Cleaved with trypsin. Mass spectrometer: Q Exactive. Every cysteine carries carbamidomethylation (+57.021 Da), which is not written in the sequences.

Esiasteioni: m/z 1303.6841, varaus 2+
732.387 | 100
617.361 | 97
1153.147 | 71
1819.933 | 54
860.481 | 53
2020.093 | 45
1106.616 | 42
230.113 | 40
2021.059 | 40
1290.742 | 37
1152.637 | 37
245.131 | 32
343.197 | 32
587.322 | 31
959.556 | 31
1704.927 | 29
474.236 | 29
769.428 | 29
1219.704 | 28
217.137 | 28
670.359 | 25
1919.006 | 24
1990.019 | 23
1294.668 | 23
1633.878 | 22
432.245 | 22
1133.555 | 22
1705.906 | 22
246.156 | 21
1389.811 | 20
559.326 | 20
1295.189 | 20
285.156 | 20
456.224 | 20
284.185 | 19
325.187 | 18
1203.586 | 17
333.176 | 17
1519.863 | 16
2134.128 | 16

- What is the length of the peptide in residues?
  Length: 24 residues.

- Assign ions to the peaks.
  732.387,y(7)
617.361,y(6)
1819.933,y(17)
860.481,y(8)
1106.616,y(10)
230.113,int TQ
1290.742,y(12)
245.131,b(2)
343.197,int LTQ
587.322,b(5)
959.556,y(9)
1704.927,y(16)
474.236,b(4)
769.428,b(7)-H2O
1219.704,y(11)
217.137,a(2)
670.359,b(6)-H2O
1919.006,y(18)
1990.019,b(18)
1633.878,y(15)
432.245,y(4)
1389.811,y(13)
559.326,a(5)
456.224,b(4)-H2O
325.187,int LTQ-H2O
333.176,y(3)

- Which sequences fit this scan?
  - MLTQLTVDADEVALFVKDGKVEGK (0.99)

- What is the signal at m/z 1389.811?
  The peak at m/z 1389.811 belongs to y(13), i.e. the last 13 residues (VALFVKDGKVEGK), charge 1+.

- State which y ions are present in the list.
  y3, y4, y6, y7, y8, y9, y10, y11, y12, y13, y15, y16, y17 and y18.